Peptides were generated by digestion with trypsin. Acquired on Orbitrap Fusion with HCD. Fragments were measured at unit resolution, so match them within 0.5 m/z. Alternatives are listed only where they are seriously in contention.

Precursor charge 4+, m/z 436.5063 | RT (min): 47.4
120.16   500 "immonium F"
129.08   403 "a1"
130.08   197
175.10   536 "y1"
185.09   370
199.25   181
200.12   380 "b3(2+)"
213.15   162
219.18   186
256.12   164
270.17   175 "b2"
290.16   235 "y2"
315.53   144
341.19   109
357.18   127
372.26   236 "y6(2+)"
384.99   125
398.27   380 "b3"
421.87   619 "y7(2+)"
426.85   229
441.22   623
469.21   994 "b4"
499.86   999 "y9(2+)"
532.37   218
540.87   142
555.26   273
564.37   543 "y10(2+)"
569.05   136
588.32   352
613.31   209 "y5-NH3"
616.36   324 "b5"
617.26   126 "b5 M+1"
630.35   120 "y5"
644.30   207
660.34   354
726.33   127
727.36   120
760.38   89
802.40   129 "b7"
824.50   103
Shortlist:
#1 RLQAFEGVVIAIRN[Deamidated]R	99%
Elemental formula: C77H131N25O21
Calculated monoisotopic mass: 1741.9951 Da
Mass error: +0.5 ppm
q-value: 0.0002
Observed mass: 1741.996 Da